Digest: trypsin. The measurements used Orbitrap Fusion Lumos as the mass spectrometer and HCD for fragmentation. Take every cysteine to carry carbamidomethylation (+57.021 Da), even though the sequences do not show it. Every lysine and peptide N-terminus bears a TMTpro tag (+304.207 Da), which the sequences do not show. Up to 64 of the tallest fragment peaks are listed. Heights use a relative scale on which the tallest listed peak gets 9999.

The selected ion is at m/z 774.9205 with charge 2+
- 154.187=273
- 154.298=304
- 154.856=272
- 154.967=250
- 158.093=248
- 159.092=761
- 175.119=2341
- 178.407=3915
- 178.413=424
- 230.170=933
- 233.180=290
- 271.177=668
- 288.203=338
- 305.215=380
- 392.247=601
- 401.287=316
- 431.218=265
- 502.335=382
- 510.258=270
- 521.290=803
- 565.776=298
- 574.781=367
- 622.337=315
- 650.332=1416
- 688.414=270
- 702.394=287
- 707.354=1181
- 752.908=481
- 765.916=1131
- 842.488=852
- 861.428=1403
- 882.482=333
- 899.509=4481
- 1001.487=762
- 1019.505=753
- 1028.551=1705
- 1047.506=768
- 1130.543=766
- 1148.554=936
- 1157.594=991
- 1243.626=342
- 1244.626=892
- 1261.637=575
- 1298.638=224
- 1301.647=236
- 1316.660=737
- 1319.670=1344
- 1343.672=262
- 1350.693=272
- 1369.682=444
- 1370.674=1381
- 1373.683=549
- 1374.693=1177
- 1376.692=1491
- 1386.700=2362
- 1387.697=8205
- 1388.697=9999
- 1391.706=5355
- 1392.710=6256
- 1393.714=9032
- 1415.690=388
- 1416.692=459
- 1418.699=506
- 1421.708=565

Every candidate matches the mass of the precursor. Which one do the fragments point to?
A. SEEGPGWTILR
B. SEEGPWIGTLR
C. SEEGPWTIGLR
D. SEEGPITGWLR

A: SEEGPGWTILR. Matched b and y ion counts: 17 for A, 11 for B, 11 for C and 11 for D.

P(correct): 0.99
Matched peaks: 158.09: y1-NH3, 159.09: W immonium, 175.12: y1, 271.18: y2-NH3, 288.20: y2, 305.22: intact tag, 392.25: b1, 401.29: y3, 502.34: y4, 521.29: b2, 622.34: a3, 650.33: b3, 688.41: y5, 707.35: b4, 765.92: p-H2O++, 842.49: y7, 861.43: b6, 882.48: y8-NH3, 899.51: y8, 1028.55: y9, 1047.51: b7, 1130.54: b8-H2O, 1148.55: b8, 1157.59: y10, 1243.63: b9-H2O, 1261.64: b9